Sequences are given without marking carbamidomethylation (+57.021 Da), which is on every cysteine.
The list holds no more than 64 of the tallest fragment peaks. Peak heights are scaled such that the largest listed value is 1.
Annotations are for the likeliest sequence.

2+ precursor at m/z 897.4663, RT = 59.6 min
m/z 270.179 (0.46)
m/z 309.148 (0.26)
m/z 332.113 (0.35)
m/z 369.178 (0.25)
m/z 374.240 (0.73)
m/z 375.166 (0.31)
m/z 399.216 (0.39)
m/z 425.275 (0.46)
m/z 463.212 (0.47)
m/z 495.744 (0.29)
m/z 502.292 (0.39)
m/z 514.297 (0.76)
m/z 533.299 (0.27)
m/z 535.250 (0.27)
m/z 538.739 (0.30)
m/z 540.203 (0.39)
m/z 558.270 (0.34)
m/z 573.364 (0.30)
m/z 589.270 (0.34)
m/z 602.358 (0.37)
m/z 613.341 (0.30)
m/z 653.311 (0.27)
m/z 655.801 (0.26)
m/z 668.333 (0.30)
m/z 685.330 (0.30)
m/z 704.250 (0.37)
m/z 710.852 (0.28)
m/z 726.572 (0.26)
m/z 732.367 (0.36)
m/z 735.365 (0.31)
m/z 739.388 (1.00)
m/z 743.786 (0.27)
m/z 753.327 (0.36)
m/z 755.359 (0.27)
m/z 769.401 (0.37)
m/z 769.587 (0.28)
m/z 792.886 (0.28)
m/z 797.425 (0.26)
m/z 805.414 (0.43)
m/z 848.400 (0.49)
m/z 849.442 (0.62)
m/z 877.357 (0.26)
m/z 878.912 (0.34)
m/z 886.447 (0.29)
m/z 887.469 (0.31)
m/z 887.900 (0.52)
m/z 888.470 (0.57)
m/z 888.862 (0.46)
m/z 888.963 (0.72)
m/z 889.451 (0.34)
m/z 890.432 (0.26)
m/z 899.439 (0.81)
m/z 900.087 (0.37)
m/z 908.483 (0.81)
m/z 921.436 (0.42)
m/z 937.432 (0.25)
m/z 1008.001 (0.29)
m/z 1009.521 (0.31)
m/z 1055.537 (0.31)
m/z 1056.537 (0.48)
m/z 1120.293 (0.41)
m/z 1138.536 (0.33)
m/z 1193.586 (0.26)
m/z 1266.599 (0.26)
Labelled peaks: 374.240 (y3 +QVK), 502.292 (y4 +Q), 908.483 (y8), 1055.537 (y9 +F), 685.330 (y12^2+ +GQE), 425.275 (b4), 739.388 (b7 +GQE), 886.447 (b8 +F), 1193.586 (b11 +SGY), 888.470 (precursor-H2O^2+), 888.963 (precursor-NH3^2+)
Assignment: PLTLGQEFSGYVQQVK
How sure: 60%
Precursor neutral mass: 1792.918 Da

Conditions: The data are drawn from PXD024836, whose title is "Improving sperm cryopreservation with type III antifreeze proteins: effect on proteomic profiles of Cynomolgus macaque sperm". Conditions of this sample: organism: Macaca fascicularis; material: sperm. Digestion of the proteins employed trypsin. Recorded on timsTOF Pro.